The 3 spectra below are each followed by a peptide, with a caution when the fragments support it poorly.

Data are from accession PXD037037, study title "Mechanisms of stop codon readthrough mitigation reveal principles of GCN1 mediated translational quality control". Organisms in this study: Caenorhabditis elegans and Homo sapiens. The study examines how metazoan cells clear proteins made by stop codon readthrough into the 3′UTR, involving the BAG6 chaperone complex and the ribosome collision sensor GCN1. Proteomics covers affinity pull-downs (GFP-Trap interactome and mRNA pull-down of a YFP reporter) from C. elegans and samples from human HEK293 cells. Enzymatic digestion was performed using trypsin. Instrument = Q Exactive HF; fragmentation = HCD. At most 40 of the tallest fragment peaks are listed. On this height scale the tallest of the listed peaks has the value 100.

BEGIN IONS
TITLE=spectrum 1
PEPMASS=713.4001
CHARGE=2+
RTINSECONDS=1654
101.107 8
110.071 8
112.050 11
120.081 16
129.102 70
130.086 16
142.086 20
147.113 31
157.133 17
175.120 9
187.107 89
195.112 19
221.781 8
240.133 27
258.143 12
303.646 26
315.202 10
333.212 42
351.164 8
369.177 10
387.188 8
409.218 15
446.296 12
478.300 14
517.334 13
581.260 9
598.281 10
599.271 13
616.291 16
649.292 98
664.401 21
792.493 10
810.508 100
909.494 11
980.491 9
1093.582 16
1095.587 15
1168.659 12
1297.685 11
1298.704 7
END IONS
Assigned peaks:
- a1, 101.107
- y1-H2O, 129.102
- y1-NH3, 130.086
- y1, 147.113
- PP internal, 195.112
- b2-H2O, 240.133
- b2, 258.143
- y2-H2O, 315.202
- y2, 333.212
- b3-H2O, 369.177
- b3, 387.188
- y3, 446.296
- PPVAL internal, 478.300
- y4, 517.334
- b5-H2O, 598.281
- b5-NH3, 599.271
- b5, 616.291
- PPVALK(cm) internal, 664.401
- y7, 810.508
- b9, 980.491
- b10, 1093.582
- y10, 1168.659
- y11, 1297.685
Call: KEETQPPVALK(cm)K (likely, 75%)

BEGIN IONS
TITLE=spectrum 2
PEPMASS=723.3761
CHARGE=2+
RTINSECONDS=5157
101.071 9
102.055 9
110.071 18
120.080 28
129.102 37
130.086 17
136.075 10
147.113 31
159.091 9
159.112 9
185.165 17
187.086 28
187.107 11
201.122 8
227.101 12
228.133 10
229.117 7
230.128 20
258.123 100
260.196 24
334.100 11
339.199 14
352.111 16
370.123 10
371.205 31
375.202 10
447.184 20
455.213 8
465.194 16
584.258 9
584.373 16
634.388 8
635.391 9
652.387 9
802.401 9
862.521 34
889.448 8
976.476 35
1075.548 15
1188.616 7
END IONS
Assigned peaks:
- y1-H2O, 129.102
- y1-NH3, 130.086
- y1, 147.113
- W immonium, 159.091
- a2, 230.128
- b2, 258.123
- b3, 371.205
- y7, 802.401
- y8, 889.448
- y9, 976.476
- y10, 1075.548
- y11, 1188.616
Call: AWLVSSGC(cam)PLQ(deam)VK (toss-up, 45%)

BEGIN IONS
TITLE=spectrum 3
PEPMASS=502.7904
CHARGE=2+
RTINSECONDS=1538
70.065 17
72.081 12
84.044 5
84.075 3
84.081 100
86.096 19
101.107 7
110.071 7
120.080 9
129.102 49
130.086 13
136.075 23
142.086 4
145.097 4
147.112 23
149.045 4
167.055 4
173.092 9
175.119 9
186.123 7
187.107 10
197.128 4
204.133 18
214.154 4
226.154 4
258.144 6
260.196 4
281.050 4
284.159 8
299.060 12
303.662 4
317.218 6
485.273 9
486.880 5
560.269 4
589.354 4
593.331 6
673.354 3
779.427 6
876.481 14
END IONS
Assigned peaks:
- P immonium, 70.065
- E-H2O immonium, 84.044
- K-NH3 immonium, 84.081
- L/I immonium, 86.096
- a1, 101.107
- F immonium, 120.080
- y1-H2O, 129.102
- y1-NH3, 130.086
- y1, 147.112
- y2-H2O, 186.123
- y2-NH3, 187.107
- y2, 204.133
- b2, 226.154
- y3, 317.218
- PK(cm)FE internal, 560.269
- y5, 593.331
- PK(cm)FEL internal, 673.354
- y6, 779.427
- y7, 876.481
Call: KPK(cm)FELGK (likely, 75%)